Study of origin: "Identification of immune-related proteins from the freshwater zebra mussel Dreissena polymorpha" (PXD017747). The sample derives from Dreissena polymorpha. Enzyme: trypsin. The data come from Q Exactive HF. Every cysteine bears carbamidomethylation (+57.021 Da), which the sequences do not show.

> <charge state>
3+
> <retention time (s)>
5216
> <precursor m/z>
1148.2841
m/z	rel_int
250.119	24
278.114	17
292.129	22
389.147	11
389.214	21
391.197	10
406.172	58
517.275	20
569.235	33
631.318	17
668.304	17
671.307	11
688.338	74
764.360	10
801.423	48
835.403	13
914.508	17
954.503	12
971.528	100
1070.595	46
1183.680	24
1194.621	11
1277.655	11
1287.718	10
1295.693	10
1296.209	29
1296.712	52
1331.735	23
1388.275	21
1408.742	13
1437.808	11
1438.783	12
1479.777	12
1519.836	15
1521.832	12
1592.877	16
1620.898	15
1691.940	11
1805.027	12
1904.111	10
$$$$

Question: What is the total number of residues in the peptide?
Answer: A total of 31 residues.

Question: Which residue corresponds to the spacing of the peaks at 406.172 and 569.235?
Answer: Spacing 163.063 -> tyrosine (Y), residue mass 163.063.

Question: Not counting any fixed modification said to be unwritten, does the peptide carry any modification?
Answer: None to report.

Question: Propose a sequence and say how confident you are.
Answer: NYQYVLAPNVIRLENEETLLVGILGNGANQK (0.99)

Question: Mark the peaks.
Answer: 389.214 y3, 517.275 y5, 631.318 y6, 688.338 y7, 801.423 y8, 914.508 y9, 971.528 y10, 1070.595 y11, 1183.680 y12, 1296.209 y24++, 1331.735 y25++, 1388.275 y26++, 1437.808 y27++, 278.114 b2, 406.172 b3, 569.235 b4, 668.304 b5, 671.307 y7-NH3, 954.503 y10-NH3, 389.147 b3-NH3, 764.360 b6-NH3, 835.403 b7-NH3, 250.119 a2, 292.129 int(YQ), 391.197 int(QYV), 1296.712 y24++ isotope

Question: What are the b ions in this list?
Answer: b2, b3, b4 and b5.

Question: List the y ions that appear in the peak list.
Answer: y3, y5, y6, y7, y8, y9, y10, y11, y12, y24, y25, y26 and y27.